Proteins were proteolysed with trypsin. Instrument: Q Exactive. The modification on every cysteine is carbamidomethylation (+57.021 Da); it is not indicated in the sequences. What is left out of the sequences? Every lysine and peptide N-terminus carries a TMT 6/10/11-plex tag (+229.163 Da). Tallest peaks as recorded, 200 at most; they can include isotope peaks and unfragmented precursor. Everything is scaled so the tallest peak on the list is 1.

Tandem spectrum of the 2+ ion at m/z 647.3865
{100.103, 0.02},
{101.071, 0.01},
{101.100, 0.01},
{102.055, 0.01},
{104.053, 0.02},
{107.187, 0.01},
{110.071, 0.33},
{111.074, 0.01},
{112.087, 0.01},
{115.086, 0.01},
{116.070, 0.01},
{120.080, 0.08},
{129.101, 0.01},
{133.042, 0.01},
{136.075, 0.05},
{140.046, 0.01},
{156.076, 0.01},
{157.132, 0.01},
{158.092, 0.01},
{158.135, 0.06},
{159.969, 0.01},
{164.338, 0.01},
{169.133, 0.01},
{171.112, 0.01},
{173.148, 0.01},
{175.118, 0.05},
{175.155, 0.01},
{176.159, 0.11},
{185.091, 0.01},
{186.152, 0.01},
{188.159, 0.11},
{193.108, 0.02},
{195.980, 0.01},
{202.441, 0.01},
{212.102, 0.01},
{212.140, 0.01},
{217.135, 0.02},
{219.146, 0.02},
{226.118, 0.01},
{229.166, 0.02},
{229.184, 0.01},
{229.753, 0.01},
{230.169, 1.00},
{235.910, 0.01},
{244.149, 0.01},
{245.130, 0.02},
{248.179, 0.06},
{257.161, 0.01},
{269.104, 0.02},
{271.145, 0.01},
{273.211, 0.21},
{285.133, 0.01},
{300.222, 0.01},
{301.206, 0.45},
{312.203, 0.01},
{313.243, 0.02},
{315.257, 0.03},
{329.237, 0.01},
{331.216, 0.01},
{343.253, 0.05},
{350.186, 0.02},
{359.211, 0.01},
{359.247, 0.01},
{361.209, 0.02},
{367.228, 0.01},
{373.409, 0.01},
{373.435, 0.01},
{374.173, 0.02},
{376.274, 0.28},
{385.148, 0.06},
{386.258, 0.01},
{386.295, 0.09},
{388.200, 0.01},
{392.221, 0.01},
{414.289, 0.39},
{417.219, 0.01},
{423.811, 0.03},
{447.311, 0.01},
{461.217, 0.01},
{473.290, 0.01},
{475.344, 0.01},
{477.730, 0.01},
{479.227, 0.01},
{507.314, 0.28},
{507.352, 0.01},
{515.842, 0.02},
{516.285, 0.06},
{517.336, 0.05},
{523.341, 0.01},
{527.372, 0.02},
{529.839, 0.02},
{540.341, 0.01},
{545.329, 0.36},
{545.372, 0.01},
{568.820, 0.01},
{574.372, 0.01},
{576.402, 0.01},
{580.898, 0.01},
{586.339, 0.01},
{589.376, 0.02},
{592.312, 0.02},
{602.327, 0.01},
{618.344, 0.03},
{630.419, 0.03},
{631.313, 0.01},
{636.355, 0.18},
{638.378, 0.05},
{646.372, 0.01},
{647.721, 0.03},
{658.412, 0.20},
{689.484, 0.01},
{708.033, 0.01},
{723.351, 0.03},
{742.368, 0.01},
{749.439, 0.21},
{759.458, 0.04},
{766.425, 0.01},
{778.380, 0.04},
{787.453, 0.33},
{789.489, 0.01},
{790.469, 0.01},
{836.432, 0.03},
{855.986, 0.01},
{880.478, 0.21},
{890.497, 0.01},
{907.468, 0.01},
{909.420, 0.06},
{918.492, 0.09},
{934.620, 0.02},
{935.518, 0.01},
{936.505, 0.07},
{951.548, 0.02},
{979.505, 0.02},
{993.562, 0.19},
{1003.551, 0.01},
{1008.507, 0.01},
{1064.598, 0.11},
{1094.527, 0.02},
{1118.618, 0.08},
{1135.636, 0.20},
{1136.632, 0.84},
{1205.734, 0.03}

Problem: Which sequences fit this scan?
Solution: ALMLEMK
Reliability: near certain, 99%

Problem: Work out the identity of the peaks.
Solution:
imm E	102.055
imm M	104.053
int. LM-28	217.135
cleaved tag	230.169
int. LM	245.130
a1	273.211
b1	301.206
y1-17	359.247
int. MLE	374.173
y1	376.274
a2	386.295
b2	414.289
y2	507.314
a3	517.336
b3	545.329
y3-18	618.344
a4	630.419
y3	636.355
parent-18^2	638.378
b4	658.412
y4	749.439
a5	759.458
b5	787.453
y5	880.478
a6	890.497
b6	918.492
y6	993.562

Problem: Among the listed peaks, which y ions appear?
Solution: y1, y2, y3, y4, y5 and y6.